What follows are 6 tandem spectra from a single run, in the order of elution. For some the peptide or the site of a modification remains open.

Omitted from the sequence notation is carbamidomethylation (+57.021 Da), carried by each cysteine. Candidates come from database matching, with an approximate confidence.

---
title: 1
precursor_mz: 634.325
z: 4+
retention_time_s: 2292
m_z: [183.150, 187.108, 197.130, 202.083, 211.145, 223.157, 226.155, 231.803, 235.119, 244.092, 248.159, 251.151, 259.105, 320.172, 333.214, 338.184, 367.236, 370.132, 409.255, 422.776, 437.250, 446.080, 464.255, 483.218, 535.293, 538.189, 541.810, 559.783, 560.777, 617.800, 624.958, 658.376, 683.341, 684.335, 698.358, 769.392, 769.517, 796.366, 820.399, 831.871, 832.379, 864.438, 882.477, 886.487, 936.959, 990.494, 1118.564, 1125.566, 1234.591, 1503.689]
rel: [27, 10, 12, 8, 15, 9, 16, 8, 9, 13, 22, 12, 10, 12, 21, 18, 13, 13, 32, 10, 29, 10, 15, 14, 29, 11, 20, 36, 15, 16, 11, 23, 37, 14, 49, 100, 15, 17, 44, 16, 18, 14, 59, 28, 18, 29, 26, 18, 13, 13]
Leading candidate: VSLHPKPIAGDWN[+0.9840]GAGLHSNFSTK, strong
Calculated mass: 2533.2714 Da; Matched intensity: 39%; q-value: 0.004
Labelled peaks:
187.108 → b2
244.092 → int. AGD
248.159 → y2
320.172 → int. SLH-H2O
338.184 → int. SLH
409.255 → a4
437.250 → b4
464.255 → y4-H2O
559.783 → y11 2+
624.958 → y18 3+
683.341 → y6
796.366 → y15 2+
820.399 → y7
831.871 → y16 2+
832.379 → y16 2+ iso1
936.959 → y18 2+
990.494 → y9
1118.564 → y11

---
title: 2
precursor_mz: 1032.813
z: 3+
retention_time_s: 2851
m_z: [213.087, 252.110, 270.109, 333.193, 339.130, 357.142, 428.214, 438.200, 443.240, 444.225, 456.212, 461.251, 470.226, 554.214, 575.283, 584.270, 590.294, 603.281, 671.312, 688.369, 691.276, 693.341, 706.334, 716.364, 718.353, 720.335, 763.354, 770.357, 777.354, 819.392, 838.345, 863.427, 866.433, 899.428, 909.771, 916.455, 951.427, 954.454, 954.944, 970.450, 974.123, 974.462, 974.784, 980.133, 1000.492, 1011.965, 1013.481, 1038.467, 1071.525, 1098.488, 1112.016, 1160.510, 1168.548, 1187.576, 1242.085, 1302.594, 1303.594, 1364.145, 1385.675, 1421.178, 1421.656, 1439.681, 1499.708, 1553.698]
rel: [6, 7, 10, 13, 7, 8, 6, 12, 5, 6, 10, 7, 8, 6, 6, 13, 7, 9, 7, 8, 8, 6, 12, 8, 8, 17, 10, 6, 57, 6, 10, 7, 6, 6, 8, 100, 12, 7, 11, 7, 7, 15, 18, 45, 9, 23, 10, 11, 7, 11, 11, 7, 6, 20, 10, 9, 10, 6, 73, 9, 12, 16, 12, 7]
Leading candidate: SAPN[+0.9840]GSVFLFHACAHNPTGVDPTQEQWK, moderate
Labelled peaks:
270.109 → int. PN[+0.9840]G
333.193 → y2
357.142 → int. PN[+0.9840]GS
443.240 → y3-H2O
444.225 → y3-NH3
456.212 → int. PTQE
461.251 → y3
470.226 → int. PTGVD
584.270 → int. PTQEQ
590.294 → y4
603.281 → int. PN[+0.9840]GSVF
693.341 → y12 2+
718.353 → y5
899.428 → y7-NH3
916.455 → y7
980.133 → y26 3+
1013.481 → y8-H2O
1038.467 → y18 2+
1112.016 → y19 2+
1168.548 → y20 2+
1187.576 → y10
1242.085 → y21 2+
1385.675 → y12
1499.708 → y13

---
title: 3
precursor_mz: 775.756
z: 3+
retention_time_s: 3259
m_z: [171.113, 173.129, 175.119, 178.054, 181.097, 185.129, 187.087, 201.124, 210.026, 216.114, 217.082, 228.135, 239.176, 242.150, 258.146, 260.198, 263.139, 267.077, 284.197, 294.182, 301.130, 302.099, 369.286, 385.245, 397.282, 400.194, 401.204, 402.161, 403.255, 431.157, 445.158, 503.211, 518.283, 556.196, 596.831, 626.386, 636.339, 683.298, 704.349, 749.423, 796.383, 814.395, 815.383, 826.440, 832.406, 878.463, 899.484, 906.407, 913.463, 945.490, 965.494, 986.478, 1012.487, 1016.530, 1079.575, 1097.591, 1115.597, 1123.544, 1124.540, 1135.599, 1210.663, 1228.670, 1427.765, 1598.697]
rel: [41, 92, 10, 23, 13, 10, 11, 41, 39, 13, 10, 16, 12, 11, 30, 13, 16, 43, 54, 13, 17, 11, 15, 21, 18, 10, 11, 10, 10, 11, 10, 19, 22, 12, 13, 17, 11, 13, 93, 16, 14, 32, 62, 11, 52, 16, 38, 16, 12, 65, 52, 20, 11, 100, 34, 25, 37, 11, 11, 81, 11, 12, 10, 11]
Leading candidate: VAIITQGTDPTLVAIQGEDE[+14.0157]IK, strong
Calculated mass: 2324.2475 Da; Matched intensity: 52%; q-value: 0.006; Species: Gibberella zeae
Labelled peaks:
171.113 → b2
185.129 → int. AI
217.082 → int. TD
242.150 → int. IQ
260.198 → y2
284.197 → b3
302.099 → int. GED
369.286 → a4
385.245 → y3-H2O
397.282 → b4
402.161 → int. QGTD
403.255 → y3
445.158 → int. GEDE[+14.0157]
518.283 → y4
626.386 → b6
704.349 → y6
814.395 → y7-H2O
815.383 → y7-NH3
832.406 → y7
899.484 → b9
945.490 → y8
1016.530 → y9
1079.575 → b11-H2O
1097.591 → b11
1115.597 → y10
1210.663 → b12
1228.670 → y11

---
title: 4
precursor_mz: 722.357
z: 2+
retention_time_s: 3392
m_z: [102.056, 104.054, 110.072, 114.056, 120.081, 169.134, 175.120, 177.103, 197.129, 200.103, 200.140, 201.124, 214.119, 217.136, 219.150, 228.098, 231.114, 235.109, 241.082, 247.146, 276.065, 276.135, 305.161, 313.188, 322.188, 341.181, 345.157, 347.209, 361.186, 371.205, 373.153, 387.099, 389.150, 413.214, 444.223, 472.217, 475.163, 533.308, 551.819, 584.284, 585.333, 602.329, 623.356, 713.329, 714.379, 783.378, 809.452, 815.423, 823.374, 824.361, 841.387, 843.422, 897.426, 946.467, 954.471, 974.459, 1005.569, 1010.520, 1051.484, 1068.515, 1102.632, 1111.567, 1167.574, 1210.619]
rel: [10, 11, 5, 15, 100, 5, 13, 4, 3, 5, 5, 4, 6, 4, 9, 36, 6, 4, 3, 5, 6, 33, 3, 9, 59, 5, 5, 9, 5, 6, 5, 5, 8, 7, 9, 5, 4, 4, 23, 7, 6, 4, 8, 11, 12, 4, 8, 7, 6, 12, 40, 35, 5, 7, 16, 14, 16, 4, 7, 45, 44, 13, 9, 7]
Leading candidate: AGFVNIQEFDFR selected as M+1, very strong
Calculated mass: 1441.6990 Da; Matched intensity: 50%; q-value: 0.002; Species: Gibberella zeae
Labelled peaks:
102.056 → immonium E
120.081 → immonium F
175.120 → y1
214.119 → int. VN
219.150 → int. FV-CO
247.146 → int. FV
276.135 → b3
305.161 → y2-NH3
322.188 → y2
361.186 → int. FVN
472.217 → b5-NH3
584.284 → y4
602.329 → b6
713.329 → y5
823.374 → y6-H2O
824.361 → y6-NH3
841.387 → y6
954.471 → y7
1051.484 → y8-NH3
1068.515 → y8
1167.574 → y9

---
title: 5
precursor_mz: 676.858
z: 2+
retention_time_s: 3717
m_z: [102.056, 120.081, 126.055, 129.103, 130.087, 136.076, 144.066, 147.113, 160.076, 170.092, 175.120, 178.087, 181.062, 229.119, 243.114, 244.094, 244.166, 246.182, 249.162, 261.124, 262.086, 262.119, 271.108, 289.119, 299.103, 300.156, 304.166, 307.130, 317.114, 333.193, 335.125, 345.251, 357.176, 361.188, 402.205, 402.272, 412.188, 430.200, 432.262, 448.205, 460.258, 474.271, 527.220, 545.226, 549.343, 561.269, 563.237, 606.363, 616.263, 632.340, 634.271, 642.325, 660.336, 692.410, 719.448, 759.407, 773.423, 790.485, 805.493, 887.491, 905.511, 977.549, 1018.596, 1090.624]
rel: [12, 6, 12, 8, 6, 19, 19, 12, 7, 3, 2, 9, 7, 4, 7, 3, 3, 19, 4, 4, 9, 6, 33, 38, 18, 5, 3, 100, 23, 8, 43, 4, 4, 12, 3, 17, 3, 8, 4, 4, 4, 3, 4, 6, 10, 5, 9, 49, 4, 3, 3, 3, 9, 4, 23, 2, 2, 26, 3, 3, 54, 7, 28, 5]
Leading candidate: [+42.0106]-EYLDAIGFGVVK, moderate
Labelled peaks:
102.056 → immonium E
120.081 → immonium F
129.103 → y1-H2O
130.087 → y1-NH3
136.076 → immonium Y
144.066 → a1
147.113 → y1
229.119 → int. LD
246.182 → y2
262.119 → int. GFG
300.156 → int. LDA
304.166 → int. FGV
307.130 → a2
317.114 → b2-H2O
335.125 → b2
345.251 → y3
357.176 → int. DAIG
361.188 → int. GFGV
402.272 → y4
430.200 → b3-H2O
448.205 → b3
545.226 → b4-H2O
549.343 → y5
563.237 → b4
606.363 → y6
616.263 → b5-H2O
634.271 → b5
719.448 → y7
790.485 → y8
905.511 → y9
1018.596 → y10

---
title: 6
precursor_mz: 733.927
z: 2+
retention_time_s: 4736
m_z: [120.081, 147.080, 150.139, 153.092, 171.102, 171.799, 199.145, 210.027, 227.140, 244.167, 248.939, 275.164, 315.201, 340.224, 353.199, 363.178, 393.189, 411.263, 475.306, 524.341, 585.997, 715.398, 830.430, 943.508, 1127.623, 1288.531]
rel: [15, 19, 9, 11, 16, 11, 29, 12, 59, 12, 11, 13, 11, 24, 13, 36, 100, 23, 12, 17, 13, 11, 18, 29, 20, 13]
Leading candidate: [+42.0106]-ALLALIDLAESAPK, strong
Calculated mass: 1465.8392 Da; Matched intensity: 45%; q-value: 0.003; Species: Gibberella zeae
Labelled peaks:
199.145 → a2
227.140 → b2
244.167 → y2
315.201 → y3
340.224 → b3
411.263 → b4
524.341 → b5
715.398 → y7
830.430 → y8
943.508 → y9
1127.623 → y11

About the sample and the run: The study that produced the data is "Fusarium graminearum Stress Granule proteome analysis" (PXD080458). Sample source (organism): Fusarium graminearum. The study characterises heat shock-induced stress granule-like structures in the wheat pathogen Fusarium graminearum, using purification followed by RNA-seq and proteomics. Proteins in the stress granule-enriched fraction were compared with whole-cell lysate under heat shock to find putative stress granule components, such as the mRNA export factor FgYra1. Protease for the digest: trypsin. Measurements were performed with Q Exactive as the instrument.